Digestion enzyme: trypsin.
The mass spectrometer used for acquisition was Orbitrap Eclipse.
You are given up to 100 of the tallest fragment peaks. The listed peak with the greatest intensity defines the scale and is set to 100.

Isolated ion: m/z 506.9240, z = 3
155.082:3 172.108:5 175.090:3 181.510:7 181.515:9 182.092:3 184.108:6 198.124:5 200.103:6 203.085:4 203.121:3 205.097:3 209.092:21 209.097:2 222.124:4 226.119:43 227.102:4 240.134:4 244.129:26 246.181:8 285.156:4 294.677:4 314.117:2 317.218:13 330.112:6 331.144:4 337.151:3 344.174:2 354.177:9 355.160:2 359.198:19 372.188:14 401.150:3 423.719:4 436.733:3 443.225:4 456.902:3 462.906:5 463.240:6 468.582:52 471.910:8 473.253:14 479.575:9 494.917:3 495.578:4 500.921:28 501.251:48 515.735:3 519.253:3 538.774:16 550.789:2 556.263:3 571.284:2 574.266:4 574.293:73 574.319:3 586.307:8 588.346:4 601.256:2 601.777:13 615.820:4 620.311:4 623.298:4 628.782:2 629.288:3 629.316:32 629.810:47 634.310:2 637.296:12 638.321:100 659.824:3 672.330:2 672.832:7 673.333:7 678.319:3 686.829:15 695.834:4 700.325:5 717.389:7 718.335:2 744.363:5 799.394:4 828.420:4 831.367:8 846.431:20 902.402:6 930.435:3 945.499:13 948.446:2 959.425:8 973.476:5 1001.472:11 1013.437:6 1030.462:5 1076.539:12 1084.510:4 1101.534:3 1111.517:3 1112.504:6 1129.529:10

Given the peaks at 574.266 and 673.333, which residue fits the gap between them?
The residue matching the gap of 99.067 is valine (V), residue mass 99.068.

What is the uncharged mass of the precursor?
Evaluating 3 × (m/z − 1.00728) gives 1517.750 Da.

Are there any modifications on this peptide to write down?
No, nothing to report.

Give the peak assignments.
172.108 is internal-QA-CO, 175.090 is internal-AM-CO, 200.103 is internal-QA, 203.085 is internal-AM, 226.119 is b2-H2O, 227.102 is b2-NH3, 244.129 is b2, 246.181 is y2, 294.677 is y5++, 317.218 is y3, 331.144 is internal-QAM, 354.177 is b3-H2O, 355.160 is b3-NH3, 359.198 is y6++, 372.188 is b3, 423.719 is y7++, 443.225 is b4, 468.582 is y12+++, 473.253 is y8++, 500.921 is prec-H2O+++, 501.251 is prec-NH3+++, 538.774 is y9++, 574.266 is b5, 574.293 is y10++, 588.346 is y5, 601.777 is b10++, 628.782 is b11-NH3++, 629.288 is b11-NH3++ 13C, 629.316 is y11-H2O++, 629.810 is y11-NH3++, 637.296 is b11++, 638.321 is y11++, 673.333 is b6, 678.319 is b12-NH3++, 686.829 is b12++, 717.389 is y6, 828.420 is y7-H2O, 846.431 is y7, 945.499 is y8, 1076.539 is y9

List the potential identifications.
DKQAMVEERDAVK [confident]